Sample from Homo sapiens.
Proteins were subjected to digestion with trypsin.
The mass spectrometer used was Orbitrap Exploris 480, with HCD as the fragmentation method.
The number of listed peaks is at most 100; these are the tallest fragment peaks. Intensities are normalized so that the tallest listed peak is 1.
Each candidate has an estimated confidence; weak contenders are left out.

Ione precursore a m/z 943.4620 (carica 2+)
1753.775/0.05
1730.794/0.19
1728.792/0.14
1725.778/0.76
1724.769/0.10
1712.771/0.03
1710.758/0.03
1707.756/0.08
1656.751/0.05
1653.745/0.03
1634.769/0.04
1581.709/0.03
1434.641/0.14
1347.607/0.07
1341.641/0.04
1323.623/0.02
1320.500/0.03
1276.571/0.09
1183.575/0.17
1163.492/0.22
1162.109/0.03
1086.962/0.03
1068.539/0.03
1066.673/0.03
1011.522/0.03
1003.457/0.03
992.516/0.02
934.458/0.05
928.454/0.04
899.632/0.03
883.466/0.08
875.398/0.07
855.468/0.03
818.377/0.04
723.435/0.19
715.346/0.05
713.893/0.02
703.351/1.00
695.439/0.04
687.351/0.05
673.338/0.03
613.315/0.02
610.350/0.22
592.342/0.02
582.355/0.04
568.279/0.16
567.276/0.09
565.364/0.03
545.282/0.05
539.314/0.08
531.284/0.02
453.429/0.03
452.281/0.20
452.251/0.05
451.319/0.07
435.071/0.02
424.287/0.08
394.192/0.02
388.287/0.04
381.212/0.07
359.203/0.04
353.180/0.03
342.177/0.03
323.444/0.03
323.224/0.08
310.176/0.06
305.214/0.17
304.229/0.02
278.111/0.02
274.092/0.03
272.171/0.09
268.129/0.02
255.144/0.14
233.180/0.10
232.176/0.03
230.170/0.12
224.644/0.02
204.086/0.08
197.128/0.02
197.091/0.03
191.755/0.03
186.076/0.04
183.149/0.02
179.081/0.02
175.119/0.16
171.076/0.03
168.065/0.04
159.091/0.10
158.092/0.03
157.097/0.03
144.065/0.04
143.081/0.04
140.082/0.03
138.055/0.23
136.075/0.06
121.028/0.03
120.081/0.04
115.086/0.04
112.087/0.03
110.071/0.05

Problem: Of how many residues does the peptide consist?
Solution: Length: 14 residues.

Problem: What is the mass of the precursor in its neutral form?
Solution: In daltons, 1884.909, from (m/z − 1.00728) × 2.

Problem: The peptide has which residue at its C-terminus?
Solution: Arginine (R)

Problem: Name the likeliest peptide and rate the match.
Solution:
* (+304.21)-FSAIC(+57.02)QGDGTWSPR, 0.99

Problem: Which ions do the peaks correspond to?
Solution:
- 175.119: y1+
- 272.171: y2+
- 359.203: y3+
- 545.282: y4+
- 703.351: y6+
- 818.377: y7+
- 875.398: y8+
- 1003.457: y9+
- 1163.492: y10+
- 1276.571: y11+
- 1347.607: y12+
- 1434.641: y13+
- 452.281: b1+
- 539.314: b2+
- 610.350: b3+
- 723.435: b4+
- 883.466: b5+
- 1011.522: b6+
- 1068.539: b7+
- 1183.575: b8+
- 1341.641: b10+
- 158.092: y1-NH3+
- 255.144: y2-NH3+
- 342.177: y3-NH3+
- 592.342: b3-H2O+
- 1323.623: b10-H2O+
- 424.287: a1+
- 582.355: a3+
- 695.439: a4+
- 855.468: a5+
- 934.458: parent-H2O++
- 112.087: immonium R-NH3
- 120.081: immonium F
- 159.091: immonium W
- 305.214: cleaved tag

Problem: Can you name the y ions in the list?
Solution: y1, y2, y3, y4, y6, y7, y8, y9, y10, y11, y12 and y13.

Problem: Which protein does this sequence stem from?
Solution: C4b-binding protein alpha chain (C4BPA, P04003), residues 405 to 418.